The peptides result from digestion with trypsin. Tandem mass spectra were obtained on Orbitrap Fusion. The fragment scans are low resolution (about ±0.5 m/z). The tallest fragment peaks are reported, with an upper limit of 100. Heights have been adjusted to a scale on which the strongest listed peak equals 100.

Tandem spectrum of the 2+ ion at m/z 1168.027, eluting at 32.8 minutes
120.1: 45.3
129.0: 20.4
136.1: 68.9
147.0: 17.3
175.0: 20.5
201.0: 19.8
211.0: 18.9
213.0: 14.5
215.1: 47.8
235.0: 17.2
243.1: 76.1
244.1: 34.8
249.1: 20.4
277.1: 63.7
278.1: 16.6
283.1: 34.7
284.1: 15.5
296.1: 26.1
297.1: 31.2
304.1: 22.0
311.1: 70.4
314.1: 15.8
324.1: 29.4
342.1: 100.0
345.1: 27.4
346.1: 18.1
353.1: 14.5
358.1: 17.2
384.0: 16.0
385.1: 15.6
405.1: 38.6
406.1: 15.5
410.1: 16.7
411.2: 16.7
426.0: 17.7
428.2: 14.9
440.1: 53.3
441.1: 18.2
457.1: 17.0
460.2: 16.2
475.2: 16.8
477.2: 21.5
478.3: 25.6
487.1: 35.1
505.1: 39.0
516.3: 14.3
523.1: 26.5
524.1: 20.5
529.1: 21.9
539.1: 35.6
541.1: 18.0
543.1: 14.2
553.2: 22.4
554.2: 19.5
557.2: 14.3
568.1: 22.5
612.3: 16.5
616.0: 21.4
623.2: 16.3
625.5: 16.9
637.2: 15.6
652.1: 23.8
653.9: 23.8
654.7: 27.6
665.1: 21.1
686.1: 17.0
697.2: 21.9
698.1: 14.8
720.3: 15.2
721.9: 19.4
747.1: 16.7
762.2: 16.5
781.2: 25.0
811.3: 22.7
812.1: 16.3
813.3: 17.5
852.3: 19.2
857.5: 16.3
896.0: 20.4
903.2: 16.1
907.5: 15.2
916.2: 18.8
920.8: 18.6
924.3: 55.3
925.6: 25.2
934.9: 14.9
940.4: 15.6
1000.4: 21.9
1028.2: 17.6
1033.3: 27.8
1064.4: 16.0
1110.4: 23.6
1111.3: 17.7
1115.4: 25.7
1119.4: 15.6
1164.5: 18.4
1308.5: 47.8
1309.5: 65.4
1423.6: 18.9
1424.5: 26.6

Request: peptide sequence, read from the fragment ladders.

A precursor at m/z 1168.027 with charge 2+ means a neutral mass of 2334.039 Da.

In the y series, reading runs from the C-terminus and begins at water plus a proton (19.018):
y1 175.0: +156.0 = R
y2 304.1: +129.1 = E
y3 405.1: +101.0 = T
y4 568.1: +163.0 = Y
y5 697.2: +129.1 = E
y6 811.3: +114.1 = N
y7 924.3: +113.0 = L/I
y ion 1110.4: +186.1 = perhaps W, or A + D, or E + G, or S + V (order unknown)
y ion 1308.5: +198.1 = perhaps P + T, or V + V (order unknown)
y ion 1423.6: +115.1 = D
Last y ion to whole peptide (MH+): 911.4 = a stretch of undetermined residues

b series (read from the N-terminus; start 1.007, a proton):
b2 243.1: +242.1 = perhaps E + L/I, or K/Q + N (order unknown)
b3 342.1: +99.0 = V
b4 505.1: +163.0 = Y
b5 652.1: +147.0 = F
b6 781.2: +129.1 = E

The complement of y 1423.6 lies 131.3 from b 781.2: M

The steps fix [242.1]VYFEMD[198.1][186.1]LNEYTER, where a mass stands for residues that they leave open. L is written for L/I.

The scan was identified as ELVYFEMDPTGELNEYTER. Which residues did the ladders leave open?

242.1 Da is EL, whose residues add up to 242.127.
198.1 Da is PT, whose residues add up to 198.100.
186.1 Da is GE, whose residues add up to 186.064.
The whole peptide comes to 2334.036 Da, against 2334.039 measured.

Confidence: very strong
Annotated peaks: 342.1 is b3, 243.1 is b2, 136.1 is Imm-Y, 924.3 is y7, 215.1 is a2, 1308.5 is y11, 120.1 is Imm-F, 505.1 is b4, 405.1 is y3, 487.1 is b4-H2O, 324.1 is b3-H2O, 654.7 is y11^2, 781.2 is b6, 652.1 is b5, 1110.4 is y9, 811.3 is y6, 568.1 is y4, 304.1 is y2, 697.2 is y5, 477.2 is a4, 175.0 is y1, 1423.6 is y12, 1111.3 is y9+i, 314.1 is a3